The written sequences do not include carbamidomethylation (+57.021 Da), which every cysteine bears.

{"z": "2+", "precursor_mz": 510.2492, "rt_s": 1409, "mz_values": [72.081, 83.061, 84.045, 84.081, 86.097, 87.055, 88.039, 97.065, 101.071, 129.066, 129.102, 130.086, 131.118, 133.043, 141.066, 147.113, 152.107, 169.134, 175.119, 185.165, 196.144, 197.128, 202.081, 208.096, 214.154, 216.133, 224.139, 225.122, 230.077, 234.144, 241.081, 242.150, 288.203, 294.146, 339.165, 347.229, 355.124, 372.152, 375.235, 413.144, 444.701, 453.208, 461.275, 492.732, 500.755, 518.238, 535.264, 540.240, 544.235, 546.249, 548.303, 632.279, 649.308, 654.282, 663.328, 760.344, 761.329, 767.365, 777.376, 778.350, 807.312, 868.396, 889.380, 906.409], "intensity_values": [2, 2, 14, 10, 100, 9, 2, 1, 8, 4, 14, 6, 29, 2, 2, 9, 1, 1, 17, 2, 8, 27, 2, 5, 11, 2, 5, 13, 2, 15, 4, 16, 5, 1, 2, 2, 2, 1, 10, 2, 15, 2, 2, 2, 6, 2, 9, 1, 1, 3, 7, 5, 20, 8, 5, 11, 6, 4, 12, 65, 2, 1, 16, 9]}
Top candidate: LQENCSIR
Conf.: 99%
Not ruled out: -
PTMs: only the fixed ones; Chemical formula: C40H70N14O15S; Error: -2.7 ppm; Matched intensity: 63%; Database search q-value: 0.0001
What each peak is:
* 86.10 = immonium L/I
* 778.35 = y(6)
* 649.31 = y(5)
* 175.12 = y(1)
* 889.38 = y(7)-NH3
* 242.15 = b(2)
* 444.70 = y(7)-H2O++
* 84.05 = immonium E-H2O
* 225.12 = b(2)-NH3
* 214.15 = a(2)
* 760.34 = y(6)-H2O
* 375.24 = y(3)
* 535.26 = y(4)
* 906.41 = y(7)
* 87.06 = immonium N
* 101.07 = immonium Q
* 761.33 = y(6)-NH3
* 224.14 = b(2)-H2O
* 288.20 = y(2)
* 632.28 = y(5)-NH3
* 133.04 = immonium C(cam)
* 518.24 = y(4)-NH3
* 372.15 = internal QEN

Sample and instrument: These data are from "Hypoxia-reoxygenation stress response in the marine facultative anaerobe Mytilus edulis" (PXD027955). The specimen is from Mytilus edulis. Digestive gland mitochondria; Pro-Q Diamond phosphoprotein enrichment; short SDS-PAGE, in-gel reduction, alkylation, trypsin digestion, StageTip cleanup; nano-LC reversed phase ESI-MS/MS on Q Exactive Plus, label-free. Conditions of this sample: material: digestive gland mitochondria; extract: phosphoprotein enrichment; treatment: normoxic control. Protease used: trypsin.